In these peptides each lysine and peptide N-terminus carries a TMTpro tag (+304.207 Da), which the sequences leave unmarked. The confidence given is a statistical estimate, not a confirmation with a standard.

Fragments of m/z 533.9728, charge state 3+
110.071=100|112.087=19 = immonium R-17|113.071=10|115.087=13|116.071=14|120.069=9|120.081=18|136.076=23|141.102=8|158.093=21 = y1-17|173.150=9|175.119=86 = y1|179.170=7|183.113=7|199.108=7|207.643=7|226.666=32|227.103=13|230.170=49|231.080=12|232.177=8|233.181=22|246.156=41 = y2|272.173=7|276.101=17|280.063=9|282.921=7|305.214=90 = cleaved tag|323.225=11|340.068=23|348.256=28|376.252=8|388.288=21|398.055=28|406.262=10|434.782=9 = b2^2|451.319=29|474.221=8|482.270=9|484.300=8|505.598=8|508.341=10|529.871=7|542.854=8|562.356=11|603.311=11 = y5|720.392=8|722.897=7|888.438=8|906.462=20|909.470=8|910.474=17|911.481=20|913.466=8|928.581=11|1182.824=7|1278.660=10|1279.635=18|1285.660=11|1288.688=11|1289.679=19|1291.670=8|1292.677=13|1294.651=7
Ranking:
- KMEEVEAR (0.90)
PTMs: only the fixed ones
Calculated mass: 1598.8947 Da
Mass error: +1.2 ppm
Share of listed intensity explained: 25%
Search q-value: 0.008
Protein match: Inner centromere protein (INCENP, Q9NQS7)
Neutral mass: 1598.897 Da

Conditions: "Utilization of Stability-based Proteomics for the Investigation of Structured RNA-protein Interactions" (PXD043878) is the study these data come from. The sample under study is from Homo sapiens. The sample: strain: LNCaP; material: nuclear lysate. Proteolysis: trypsin. Data were collected with HCD fragmentation on Orbitrap Exploris 480.